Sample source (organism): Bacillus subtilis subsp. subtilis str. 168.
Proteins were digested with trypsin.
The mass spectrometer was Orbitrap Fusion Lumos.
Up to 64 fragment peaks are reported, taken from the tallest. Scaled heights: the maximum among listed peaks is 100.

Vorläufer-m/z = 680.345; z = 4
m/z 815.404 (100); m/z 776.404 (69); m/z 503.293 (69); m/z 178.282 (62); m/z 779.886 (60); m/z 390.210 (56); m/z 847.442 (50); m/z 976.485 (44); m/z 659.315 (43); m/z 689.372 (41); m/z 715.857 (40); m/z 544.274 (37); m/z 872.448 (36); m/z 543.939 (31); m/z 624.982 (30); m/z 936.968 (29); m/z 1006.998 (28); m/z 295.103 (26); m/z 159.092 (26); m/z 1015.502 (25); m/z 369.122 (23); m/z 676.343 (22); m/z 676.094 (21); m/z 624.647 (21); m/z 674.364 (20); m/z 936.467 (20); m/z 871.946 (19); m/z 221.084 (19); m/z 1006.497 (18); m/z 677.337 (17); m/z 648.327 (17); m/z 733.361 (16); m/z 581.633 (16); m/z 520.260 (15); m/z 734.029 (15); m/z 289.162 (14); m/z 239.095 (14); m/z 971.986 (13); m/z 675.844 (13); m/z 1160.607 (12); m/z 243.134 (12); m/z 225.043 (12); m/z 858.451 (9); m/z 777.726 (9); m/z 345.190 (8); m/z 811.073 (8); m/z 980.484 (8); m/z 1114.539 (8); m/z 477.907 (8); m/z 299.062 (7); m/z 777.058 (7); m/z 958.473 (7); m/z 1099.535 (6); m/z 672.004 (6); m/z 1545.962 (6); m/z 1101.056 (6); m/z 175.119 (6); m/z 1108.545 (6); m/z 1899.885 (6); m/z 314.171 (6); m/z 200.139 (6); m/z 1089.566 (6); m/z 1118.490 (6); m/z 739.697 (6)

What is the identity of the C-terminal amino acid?
Arginine, i.e. R.

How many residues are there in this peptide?
The peptide has 25 residues.

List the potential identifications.
AKGGTEVHFGEFGIQALEASWITNR (near certain)

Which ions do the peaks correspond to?
y1	175.119
y2	289.162
y3	390.210
y4	503.293
y5	689.372
y5++	345.190
y6	776.404
y7	847.442
y8	976.485
y9	1089.566
y10	1160.607
b2	200.139
b6	544.274
b13++	659.315
b14++	715.857
b15++	779.886
b15+++	520.260
b16++	815.404
b16+++	543.939
b17++	871.946
b17+++	581.633
b18++	936.467
b18+++	624.647
b19++	971.986
b19+++	648.327
b20++	1015.502
b20+++	677.337
b21++	1108.545
b22+++	777.058
y8-H2O	958.473
b20-H2O++	1006.497
b20-NH3++	1006.998
b21-H2O++	1099.535
precursor-H2O++++	675.844
precursor-NH3++++	676.094
internal LE	243.134
internal ALE	314.171
imm. W	159.092
b18+++ M+1	624.982
precursor-NH3++++ M+1	676.343
b17++ M+1	872.448
b18++ M+1	936.968